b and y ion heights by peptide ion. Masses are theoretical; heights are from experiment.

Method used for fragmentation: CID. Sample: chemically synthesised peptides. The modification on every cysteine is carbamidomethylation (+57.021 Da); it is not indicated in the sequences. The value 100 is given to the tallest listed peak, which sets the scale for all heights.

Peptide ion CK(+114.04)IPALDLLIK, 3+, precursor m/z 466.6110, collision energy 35
-----
	m/z=147.113 | ab=7.00 | ann=y1+
	m/z=187.144 | ab=2.00 | ann=y3++
	m/z=202.092 | ab=3.00 | ann=b2++
	m/z=258.634 | ab=9.00 | ann=b3++
	m/z=260.197 | ab=12.00 | ann=y2+
	m/z=301.200 | ab=7.00 | ann=y5++
	m/z=307.160 | ab=12.00 | ann=b4++
	m/z=342.679 | ab=56.98 | ann=b5++
	m/z=357.742 | ab=36.01 | ann=y6++
	m/z=373.281 | ab=21.00 | ann=y3+
	m/z=393.260 | ab=4.00 | ann=y7++
	m/z=399.221 | ab=81.01 | ann=b6++
	m/z=403.176 | ab=12.00 | ann=b2+
	m/z=441.787 | ab=100.00 | ann=y8++
	m/z=456.734 | ab=12.00 | ann=b7++
	m/z=486.365 | ab=17.00 | ann=y4+
	m/z=498.329 | ab=9.00 | ann=y9++
	m/z=513.276 | ab=21.00 | ann=b8++
	m/z=516.260 | ab=37.99 | ann=b3+
	m/z=569.818 | ab=18.01 | ann=b9++
	m/z=601.392 | ab=77.98 | ann=y5+
	m/z=613.313 | ab=3.00 | ann=b4+
	m/z=626.360 | ab=9.00 | ann=b10++
	m/z=684.350 | ab=29.00 | ann=b5+
	m/z=714.476 | ab=54.00 | ann=y6+
	m/z=785.513 | ab=10.00 | ann=y7+
	m/z=797.434 | ab=1.00 | ann=b6+
	m/z=882.566 | ab=9.00 | ann=y8+
	m/z=912.461 | ab=2.00 | ann=b7+
-----

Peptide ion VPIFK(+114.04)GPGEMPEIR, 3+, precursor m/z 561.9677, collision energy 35
-----
	m/z=175.119 | ab=1.16 | ann=y1+
	m/z=197.128 | ab=4.65 | ann=b2+
	m/z=257.653 | ab=15.12 | ann=y4++
	m/z=288.203 | ab=20.94 | ann=y2+
	m/z=310.213 | ab=5.81 | ann=b3+
	m/z=323.173 | ab=4.65 | ann=y5++
	m/z=350.213 | ab=2.33 | ann=b5++
	m/z=387.694 | ab=1.16 | ann=y6++
	m/z=417.246 | ab=4.65 | ann=y3+
	m/z=427.250 | ab=6.98 | ann=b7++
	m/z=455.761 | ab=5.81 | ann=b8++
	m/z=457.281 | ab=9.31 | ann=b4+
	m/z=464.731 | ab=16.28 | ann=y8++
	m/z=493.242 | ab=16.28 | ann=y9++
	m/z=514.298 | ab=100.00 | ann=y4+
	m/z=520.282 | ab=19.78 | ann=b9++
	m/z=585.802 | ab=23.25 | ann=b10++
	m/z=614.311 | ab=10.47 | ann=y10++
	m/z=634.329 | ab=1.16 | ann=b11++
	m/z=645.339 | ab=24.42 | ann=y5+
	m/z=687.845 | ab=25.58 | ann=y11++
	m/z=699.419 | ab=27.91 | ann=b5+
	m/z=744.387 | ab=30.24 | ann=y12++
	m/z=755.392 | ab=1.16 | ann=b13++
	m/z=756.440 | ab=10.47 | ann=b6+
	m/z=774.381 | ab=9.31 | ann=y6+
	m/z=792.914 | ab=13.96 | ann=y13++
	m/z=831.403 | ab=6.98 | ann=y7+
	m/z=910.515 | ab=2.33 | ann=b8+
	m/z=928.456 | ab=3.49 | ann=y8+
	m/z=985.477 | ab=4.65 | ann=y9+
	m/z=1039.557 | ab=3.49 | ann=b9+
	m/z=1170.598 | ab=3.49 | ann=b10+
-----

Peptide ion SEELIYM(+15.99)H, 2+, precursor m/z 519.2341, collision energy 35
-----
	m/z=156.077 | ab=2.00 | ann=y1+
	m/z=217.082 | ab=29.00 | ann=b2+
	m/z=290.133 | ab=2.00 | ann=y4++
	m/z=303.112 | ab=7.00 | ann=y2+
	m/z=346.124 | ab=24.00 | ann=b3+
	m/z=346.675 | ab=4.00 | ann=y5++
	m/z=411.197 | ab=7.00 | ann=y6++
	m/z=459.209 | ab=42.99 | ann=b4+
	m/z=466.175 | ab=100.00 | ann=y3+
	m/z=475.718 | ab=2.00 | ann=y7++
	m/z=572.293 | ab=45.00 | ann=b5+
	m/z=579.260 | ab=52.98 | ann=y4+
	m/z=692.344 | ab=36.01 | ann=y5+
	m/z=735.356 | ab=4.00 | ann=b6+
	m/z=821.386 | ab=50.00 | ann=y6+
	m/z=882.391 | ab=2.00 | ann=b7+
-----

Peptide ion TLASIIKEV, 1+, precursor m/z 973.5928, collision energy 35
-----
	m/z=373.208 | ab=2.00 | ann=b4+
	m/z=375.224 | ab=8.00 | ann=y3+
	m/z=486.292 | ab=11.00 | ann=b5+
	m/z=488.308 | ab=11.00 | ann=y4+
	m/z=599.376 | ab=14.00 | ann=b6+
	m/z=601.392 | ab=2.00 | ann=y5+
	m/z=688.424 | ab=4.00 | ann=y6+
	m/z=727.471 | ab=11.00 | ann=b7+
	m/z=759.461 | ab=6.00 | ann=y7+
	m/z=856.514 | ab=100.00 | ann=b8+
-----

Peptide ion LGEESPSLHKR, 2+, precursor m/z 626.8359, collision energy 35
-----
	m/z=300.155 | ab=9.00 | ann=b3+
	m/z=303.214 | ab=9.00 | ann=y2+
	m/z=320.698 | ab=1.00 | ann=y5++
	m/z=369.224 | ab=6.00 | ann=y6++
	m/z=412.741 | ab=15.00 | ann=y7++
	m/z=429.198 | ab=9.00 | ann=b4+
	m/z=440.273 | ab=23.00 | ann=y3+
	m/z=477.262 | ab=18.01 | ann=y8++
	m/z=516.230 | ab=7.00 | ann=b5+
	m/z=539.780 | ab=1.00 | ann=b10++
	m/z=541.783 | ab=26.00 | ann=y9++
	m/z=553.357 | ab=9.00 | ann=y4+
	m/z=570.294 | ab=52.00 | ann=y10++
	m/z=613.283 | ab=2.00 | ann=b6+
	m/z=640.389 | ab=8.00 | ann=y5+
	m/z=700.315 | ab=2.00 | ann=b7+
	m/z=737.442 | ab=100.00 | ann=y6+
	m/z=813.399 | ab=3.00 | ann=b8+
	m/z=824.474 | ab=56.98 | ann=y7+
	m/z=950.458 | ab=12.00 | ann=b9+
	m/z=953.516 | ab=15.00 | ann=y8+
	m/z=1078.553 | ab=18.01 | ann=b10+
	m/z=1082.559 | ab=2.00 | ann=y9+
	m/z=1139.580 | ab=3.00 | ann=y10+
-----